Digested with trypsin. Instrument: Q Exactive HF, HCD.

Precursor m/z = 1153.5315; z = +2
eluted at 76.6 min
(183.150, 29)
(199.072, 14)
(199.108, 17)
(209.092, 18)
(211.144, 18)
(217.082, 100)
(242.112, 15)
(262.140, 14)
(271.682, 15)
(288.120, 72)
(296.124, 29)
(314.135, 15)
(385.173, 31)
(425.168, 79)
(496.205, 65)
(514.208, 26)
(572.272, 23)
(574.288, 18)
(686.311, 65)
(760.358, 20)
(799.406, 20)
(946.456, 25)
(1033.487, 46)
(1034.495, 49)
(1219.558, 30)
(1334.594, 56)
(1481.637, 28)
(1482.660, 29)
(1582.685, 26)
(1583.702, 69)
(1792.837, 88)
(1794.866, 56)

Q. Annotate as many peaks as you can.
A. y2 262.140 | y4 572.272 | y5 686.311 | y6 799.406 | y7 946.456 | y8 1033.487 | y10 1219.558 | y11 1334.594 | y12 1481.637 | y13 1582.685 | y15 1792.837 | b3 314.135 | b5 514.208 | b2-H2O 209.092 | b3-H2O 296.124 | b4-H2O 425.168 | b5-H2O 496.205 | a2 199.108 | internal-PI-CO 183.150 | internal-SE-H2O 199.072 | internal-PI 211.144 | internal-SE 217.082 | internal-SEA 288.120 | internal-PSEA 385.173 | internal-PITFD 574.288 | y8 13C 1034.495

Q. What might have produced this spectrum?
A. EPSEAPITFDADSFLNYFDK
Probability correct: 0.99

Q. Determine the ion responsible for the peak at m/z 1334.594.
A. m/z 1334.594: y11, the last 11 residues (DADSFLNYFDK), charge 1+.

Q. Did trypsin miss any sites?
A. No missed cleavages.

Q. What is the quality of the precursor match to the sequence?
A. The expected m/z is 1153.5286, making the error +2.5 ppm.